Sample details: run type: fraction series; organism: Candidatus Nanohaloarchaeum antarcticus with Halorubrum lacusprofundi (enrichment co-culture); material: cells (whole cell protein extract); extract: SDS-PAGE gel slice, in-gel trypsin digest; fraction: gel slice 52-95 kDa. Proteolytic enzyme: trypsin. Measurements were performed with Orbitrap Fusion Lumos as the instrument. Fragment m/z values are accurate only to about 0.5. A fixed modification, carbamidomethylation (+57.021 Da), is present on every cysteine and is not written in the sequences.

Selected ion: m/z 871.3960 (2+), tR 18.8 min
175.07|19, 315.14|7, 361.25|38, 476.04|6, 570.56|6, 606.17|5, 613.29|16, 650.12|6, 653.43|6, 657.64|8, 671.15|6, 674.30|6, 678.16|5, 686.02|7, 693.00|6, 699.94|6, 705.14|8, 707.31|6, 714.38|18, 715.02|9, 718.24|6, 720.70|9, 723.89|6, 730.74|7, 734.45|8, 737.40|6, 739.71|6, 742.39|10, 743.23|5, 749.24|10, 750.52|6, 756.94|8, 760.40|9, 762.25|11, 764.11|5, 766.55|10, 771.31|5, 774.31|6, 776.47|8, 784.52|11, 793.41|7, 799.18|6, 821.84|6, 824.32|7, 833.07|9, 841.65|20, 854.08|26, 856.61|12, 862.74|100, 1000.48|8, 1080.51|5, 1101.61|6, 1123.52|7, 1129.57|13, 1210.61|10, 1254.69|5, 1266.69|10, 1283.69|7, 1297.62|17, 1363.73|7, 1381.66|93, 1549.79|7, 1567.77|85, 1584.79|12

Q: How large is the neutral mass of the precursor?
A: Taking the proton mass 1.00728 off the m/z and then multiplying by 2 gives 1740.777 Da.

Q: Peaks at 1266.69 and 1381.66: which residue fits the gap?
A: They sit 114.97 apart, and that matches aspartate (D) (residue mass 115.03).

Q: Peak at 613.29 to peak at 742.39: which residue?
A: The gap equals 129.10 and corresponds to glutamate (E), which has a residue mass of 129.04.

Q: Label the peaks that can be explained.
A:
| m/z | ion |
|---|---|
| 175.07 | y1 |
| 361.25 | y3 |
| 613.29 | y5 |
| 742.39 | y6 |
| 714.38 | y13²⁺ |
| 315.14 | b3 |
| 1000.48 | b10 |
| 1129.57 | b11 |
| 1266.69 | b12 |
| 1381.66 | b13 |
| 1567.77 | b15 |
| 784.52 | b15²⁺ |
| 1123.52 | y10-NH3 |
| 1210.61 | y11-NH3 |
| 1297.62 | y12-NH3 |
| 1363.73 | b13-H2O |
| 1549.79 | b15-H2O |
| 1101.61 | a11 |
| 862.74 | prec-H2O²⁺ |
| 743.23 | y6+i |

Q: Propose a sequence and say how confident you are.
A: GQELSSGGQREHDADR [high]

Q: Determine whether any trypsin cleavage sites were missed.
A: Count: 1. Location: after R10.

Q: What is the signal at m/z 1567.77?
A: The peak at m/z 1567.77 is assigned to b15, which represents the first 15 residues (GQELSSGGQREHDAD), charge 1+.

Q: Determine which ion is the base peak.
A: The peak at m/z 862.74 is assigned to prec-H2O²⁺, which represents the whole peptide after loss of water.